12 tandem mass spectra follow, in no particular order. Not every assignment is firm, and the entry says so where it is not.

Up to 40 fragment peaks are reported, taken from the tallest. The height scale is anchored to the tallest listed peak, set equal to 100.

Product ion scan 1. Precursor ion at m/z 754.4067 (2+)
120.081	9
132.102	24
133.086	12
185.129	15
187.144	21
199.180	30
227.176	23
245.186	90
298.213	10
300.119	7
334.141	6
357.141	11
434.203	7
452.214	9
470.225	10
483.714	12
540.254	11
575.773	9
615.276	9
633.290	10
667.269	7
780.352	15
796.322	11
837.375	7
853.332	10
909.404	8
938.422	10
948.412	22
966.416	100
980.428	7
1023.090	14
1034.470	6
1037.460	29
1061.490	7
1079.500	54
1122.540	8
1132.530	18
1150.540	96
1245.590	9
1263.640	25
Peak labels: 132.10: y1 | 245.19: y2 | 470.23: b5 | 633.29: b6 | 780.35: b7 | 837.38: b8 | 966.42: b9 | 1079.50: b10 | 1150.54: b11 | 1263.64: b12 | 227.18: y2-H2O | 452.21: b5-H2O | 615.28: b6-H2O | 948.41: b9-H2O | 1061.49: b10-H2O | 1132.53: b11-H2O | 938.42: a9 | 1122.54: a11 | 185.13: internal IA | 298.21: internal IAL | 300.12: internal PSD | 334.14: internal FGE | 357.14: internal GPSD | 667.27: internal PSDYFG | 120.08: imm F
Shortlist:
1) LGPSDYFGEIALLL 99%

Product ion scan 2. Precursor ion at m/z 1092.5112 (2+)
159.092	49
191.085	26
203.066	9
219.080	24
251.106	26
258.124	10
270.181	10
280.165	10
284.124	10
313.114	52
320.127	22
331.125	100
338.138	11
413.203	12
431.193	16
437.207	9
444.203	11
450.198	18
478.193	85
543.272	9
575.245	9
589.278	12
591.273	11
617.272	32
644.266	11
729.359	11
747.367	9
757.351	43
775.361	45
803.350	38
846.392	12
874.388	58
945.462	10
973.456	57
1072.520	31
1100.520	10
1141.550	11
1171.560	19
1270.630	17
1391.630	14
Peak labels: 251.11: y2 | 338.14: y3 | 437.21: y4 | 203.07: b2 | 331.13: b3 | 478.19: b4 | 575.25: b5 | 775.36: b7 | 1391.63: b12 | 320.13: y3-H2O | 313.11: b3-H2O | 644.27: b6-H2O | 757.35: b7-H2O | 450.20: a4 | 747.37: a7 | 191.09: internal SM-CO | 219.08: internal SM | 258.12: internal WA | 270.18: internal AVV | 284.12: internal PDA | 413.20: internal SIPD | 431.19: internal PDAF | 444.20: internal WWA | 543.27: internal WWAV | 591.27: internal AFWW | 617.27: internal PDAFW | 803.35: internal PDAFWW | 159.09: imm W
Shortlist:
1) DSQFPSIPDAFWWAVVSMT 99%

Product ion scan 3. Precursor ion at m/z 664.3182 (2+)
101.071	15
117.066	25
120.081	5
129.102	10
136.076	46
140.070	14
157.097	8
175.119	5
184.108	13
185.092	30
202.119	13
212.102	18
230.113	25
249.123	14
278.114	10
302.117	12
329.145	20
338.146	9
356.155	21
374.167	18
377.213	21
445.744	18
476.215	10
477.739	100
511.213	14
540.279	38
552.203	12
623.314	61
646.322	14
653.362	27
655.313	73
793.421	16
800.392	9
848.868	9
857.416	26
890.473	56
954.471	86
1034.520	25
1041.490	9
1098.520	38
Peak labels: 377.21: y3 | 540.28: y4 | 653.36: y5 | 800.39: y6 | 857.42: y7 | 954.47: y8 | 477.74: y8 2+ | 1041.49: y9 | 1098.52: y10 | 230.11: b2 | 374.17: b4 | 793.42: y7-CH4SO | 890.47: y8-CH4SO | 1034.52: y10-CH4SO | 212.10: b2-H2O | 356.16: b4-H2O | 511.21: b6-NH3 | 101.07: a1 | 202.12: a2 | 655.31: precursor-H2O 2+ | 157.10: internal SP-CO | 185.09: internal SP | 302.12: internal PGM[+15.9949] | 136.08: imm Y
Shortlist:
1) QTGSPGM[+15.9949]IYSTR[+14.0157] 50%
2) anything else 50%

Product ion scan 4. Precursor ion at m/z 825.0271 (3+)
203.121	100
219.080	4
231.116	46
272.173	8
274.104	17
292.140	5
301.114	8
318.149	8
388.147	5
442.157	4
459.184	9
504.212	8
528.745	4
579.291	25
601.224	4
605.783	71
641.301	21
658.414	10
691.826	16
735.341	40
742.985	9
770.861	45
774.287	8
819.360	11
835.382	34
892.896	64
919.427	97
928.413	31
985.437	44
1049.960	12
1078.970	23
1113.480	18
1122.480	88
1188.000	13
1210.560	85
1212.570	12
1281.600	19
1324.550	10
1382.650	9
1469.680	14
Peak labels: 272.17: y2 | 579.29: y5 | 919.43: y8 | 528.75: y9 2+ | 1210.56: y11 | 605.78: y11 2+ | 1281.60: y12 | 641.30: y12 2+ | 1382.65: y13 | 691.83: y13 2+ | 1469.68: y14 | 735.34: y14 2+ | 770.86: y15 2+ | 835.38: y16 2+ | 892.90: y17 2+ | 928.41: y18 2+ | 985.44: y19 2+ | 1049.96: y20 2+ | 231.12: b2 | 318.15: b3 | 504.21: b5 | 1113.48: y22-NH3 2+ | 601.22: b6-NH3 | 203.12: a2 | 819.36: precursor-NH3 3+ | 219.08: internal MS | 274.10: internal SGE | 292.14: internal PGH | 301.11: internal GEN | 388.15: internal SGEN
Shortlist:
1) VMSGENADEASTAPGHPQDGSYPR 99%

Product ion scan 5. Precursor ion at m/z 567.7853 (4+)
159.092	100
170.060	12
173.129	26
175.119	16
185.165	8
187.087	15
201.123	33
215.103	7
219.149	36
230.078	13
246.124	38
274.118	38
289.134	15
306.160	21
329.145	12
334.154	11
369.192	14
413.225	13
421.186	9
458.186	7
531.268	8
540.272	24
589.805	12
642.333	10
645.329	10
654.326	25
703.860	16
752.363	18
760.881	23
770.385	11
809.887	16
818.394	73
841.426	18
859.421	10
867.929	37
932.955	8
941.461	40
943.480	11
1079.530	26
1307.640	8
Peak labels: 175.12: y1 | 413.23: y3 | 642.33: y5 | 770.39: y6 | 841.43: y7 | 1079.53: y9 | 540.27: y9 2+ | 589.81: y10 2+ | 1307.64: y11 | 654.33: y11 2+ | 703.86: y12 2+ | 760.88: y13 2+ | 818.39: y14 2+ | 867.93: y15 2+ | 941.46: y16 2+ | 201.12: b2 | 531.27: y9-H2O 2+ | 752.36: y13-NH3 2+ | 809.89: y14-NH3 2+ | 859.42: y15-NH3 2+ | 932.96: y16-NH3 2+ | 369.19: b3-H2O | 173.13: a2 | 215.10: internal VN[+0.9840] | 230.08: internal N[+0.9840]N | 246.12: internal SW-CO | 274.12: internal SW | 306.16: internal WF-CO | 329.15: internal VN[+0.9840]N | 334.15: internal WF | 421.19: internal SWF | 458.19: internal N[+0.9840]NVE | 159.09: imm W
Shortlist:
1) ISWFVN[+0.9840]NVEVHTAQTQTHR 95%
2) ISWFVNN[+0.9840]VEVHTAQTQTHR 5%
The doubt is over which residue is modified.

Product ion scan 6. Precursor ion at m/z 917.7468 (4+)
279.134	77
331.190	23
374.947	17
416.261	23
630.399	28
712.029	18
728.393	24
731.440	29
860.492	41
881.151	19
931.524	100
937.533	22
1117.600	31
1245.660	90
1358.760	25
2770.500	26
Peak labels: 416.26: y3 | 630.40: y5 | 731.44: y6 | 860.49: y7 | 931.52: y8 | 1117.60: y9 | 1245.66: y10 | 1358.76: y11
Shortlist:
1) LETALSELVANAELLEELLAWIQWAETTLIQR via the M+1 peak 85%
2) LETALSELVAN[+0.9840]AELLEELLAWIQWAETTLIQR 5%
The 1 Da shift has two readings: isotope or deamidation.

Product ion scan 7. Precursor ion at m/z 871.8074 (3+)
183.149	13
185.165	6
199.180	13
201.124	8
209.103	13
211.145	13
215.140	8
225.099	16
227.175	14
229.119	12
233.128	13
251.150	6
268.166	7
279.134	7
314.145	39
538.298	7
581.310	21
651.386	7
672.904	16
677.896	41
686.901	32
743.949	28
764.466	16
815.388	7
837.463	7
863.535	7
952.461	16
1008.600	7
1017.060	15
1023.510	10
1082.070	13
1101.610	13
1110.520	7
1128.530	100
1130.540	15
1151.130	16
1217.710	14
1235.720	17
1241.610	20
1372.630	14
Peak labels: 314.15: y3 | 581.31: y6 | 1128.53: y11 | 1241.61: y12 | 1082.07: y21 2+ | 227.18: b2 | 538.30: b5 | 651.39: b6 | 764.47: b7 | 863.54: b8 | 1235.72: b12 | 686.90: b13 2+ | 1017.06: b19 2+ | 1110.52: y11-H2O | 1217.71: b12-H2O | 677.90: b13-H2O 2+ | 199.18: a2 | 183.15: internal LP-CO | 201.12: internal LS | 209.10: internal HA | 211.15: internal LP | 215.14: internal TL | 225.10: internal SH | 251.15: internal HL | 268.17: internal PAV
Shortlist:
1) LLSHSLLVTLASHLPSDFTPAVHAS 90%

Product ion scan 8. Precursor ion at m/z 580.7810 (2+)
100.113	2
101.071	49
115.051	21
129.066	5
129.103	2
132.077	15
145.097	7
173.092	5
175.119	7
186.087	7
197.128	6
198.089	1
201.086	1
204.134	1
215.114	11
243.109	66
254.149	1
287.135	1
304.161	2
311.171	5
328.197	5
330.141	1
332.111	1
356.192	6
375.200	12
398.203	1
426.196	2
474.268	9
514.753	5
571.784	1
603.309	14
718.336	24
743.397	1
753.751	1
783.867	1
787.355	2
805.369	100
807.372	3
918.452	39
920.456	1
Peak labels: 175.12: y1 | 304.16: y2 | 375.20: y3 | 474.27: y4 | 603.31: y5 | 718.34: y6 | 805.37: y7 | 918.45: y8 | 115.05: b2 | 243.11: b3 | 356.19: b4 | 287.14: y2-NH3 | 787.36: y7-H2O | 514.75: y9-H2O 2+ | 426.20: b5-NH3 | 215.11: a3 | 328.20: a4 | 173.09: internal AE-CO | 186.09: internal GQ | 201.09: internal AE | 332.11: internal SDE | 101.07: imm Q
Shortlist:
1) GGQISDEVAER 99%

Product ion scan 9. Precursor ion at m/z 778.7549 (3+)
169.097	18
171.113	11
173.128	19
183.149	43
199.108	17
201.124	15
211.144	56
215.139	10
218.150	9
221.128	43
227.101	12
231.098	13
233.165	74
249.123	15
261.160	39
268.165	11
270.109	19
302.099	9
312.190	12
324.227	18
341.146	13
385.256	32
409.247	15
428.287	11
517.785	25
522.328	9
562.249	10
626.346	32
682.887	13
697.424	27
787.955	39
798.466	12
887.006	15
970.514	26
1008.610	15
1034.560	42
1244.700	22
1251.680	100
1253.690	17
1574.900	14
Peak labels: 385.26: y3 | 970.51: y8 | 626.35: y11 2+ | 682.89: y12 2+ | 1574.90: y14 | 787.96: y14 2+ | 887.01: y16 2+ | 261.16: b2 | 562.25: b5 | 233.17: a2 | 169.10: internal PA | 171.11: internal LG | 183.15: internal PL-CO | 199.11: internal PT | 211.14: internal PL | 270.11: internal GDP | 302.10: internal EGD | 312.19: internal TPL | 324.23: internal PLL | 409.25: internal PTPL | 522.33: internal PTPLL
Shortlist:
1) FLEGDPTPLLPALGLYHDPLR 90%

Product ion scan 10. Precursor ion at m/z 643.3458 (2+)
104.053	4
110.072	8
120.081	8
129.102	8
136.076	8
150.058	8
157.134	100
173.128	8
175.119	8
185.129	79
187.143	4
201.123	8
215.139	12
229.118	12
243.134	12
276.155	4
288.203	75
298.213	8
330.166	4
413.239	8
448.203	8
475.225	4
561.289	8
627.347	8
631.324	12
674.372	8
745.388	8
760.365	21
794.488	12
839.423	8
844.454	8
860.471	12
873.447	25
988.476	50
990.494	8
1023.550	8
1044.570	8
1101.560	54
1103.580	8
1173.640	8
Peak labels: 150.06: y1 | 475.23: y4 | 631.32: y5 | 760.37: y6 | 873.45: y7 | 988.48: y8 | 1101.56: y9 | 185.13: b2 | 298.21: b3 | 413.24: b4 | 1023.55: b9 | 157.13: a2 | 201.12: internal LD-CO | 215.14: internal IE-CO | 229.12: internal LD | 243.13: internal IE | 104.05: imm M
Shortlist:
1) AILDIERPDLM 99%

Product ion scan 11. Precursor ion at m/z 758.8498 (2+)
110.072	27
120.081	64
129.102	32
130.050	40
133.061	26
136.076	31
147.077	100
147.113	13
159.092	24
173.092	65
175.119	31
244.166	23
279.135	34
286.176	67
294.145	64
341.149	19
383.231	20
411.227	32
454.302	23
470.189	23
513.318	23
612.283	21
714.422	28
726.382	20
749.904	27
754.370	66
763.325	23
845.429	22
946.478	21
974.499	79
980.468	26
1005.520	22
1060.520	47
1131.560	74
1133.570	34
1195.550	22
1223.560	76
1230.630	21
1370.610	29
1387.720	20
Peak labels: 147.08: y1 | 294.15: y2 | 763.33: y6 | 754.37: b6 | 980.47: b8 | 1223.56: b10 | 612.28: b10 2+ | 1370.61: b11 | 130.05: y1-NH3 | 726.38: a6 | 470.19: internal PENE | 120.08: imm F
Shortlist:
1) EEERPLPENEFQ 65%
2) anything else 35%

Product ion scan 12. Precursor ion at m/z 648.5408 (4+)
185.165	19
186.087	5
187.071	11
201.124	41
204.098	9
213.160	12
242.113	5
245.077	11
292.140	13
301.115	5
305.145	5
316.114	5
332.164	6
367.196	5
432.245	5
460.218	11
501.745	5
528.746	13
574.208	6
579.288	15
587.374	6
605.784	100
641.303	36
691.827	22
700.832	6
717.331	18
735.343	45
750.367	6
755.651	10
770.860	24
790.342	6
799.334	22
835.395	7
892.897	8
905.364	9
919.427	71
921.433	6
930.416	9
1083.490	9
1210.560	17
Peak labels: 579.29: y5 | 919.43: y8 | 460.22: y8 2+ | 528.75: y9 2+ | 1210.56: y11 | 605.78: y11 2+ | 641.30: y12 2+ | 691.83: y13 2+ | 735.34: y14 2+ | 770.86: y15 2+ | 892.90: y17 2+ | 201.12: b2 | 186.09: internal NA | 187.07: internal GE | 245.08: internal DE | 292.14: internal PGH | 301.12: internal GEN | 316.11: internal ADE
Shortlist:
1) TVM[+15.9949]SGENADEASTAPGHPQDGSYPR via the M+1 peak 85%
2) anything else 15%

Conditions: The sample originates from Mus musculus. Proteins were proteolysed with trypsin. Measurements were performed with Q Exactive as the instrument.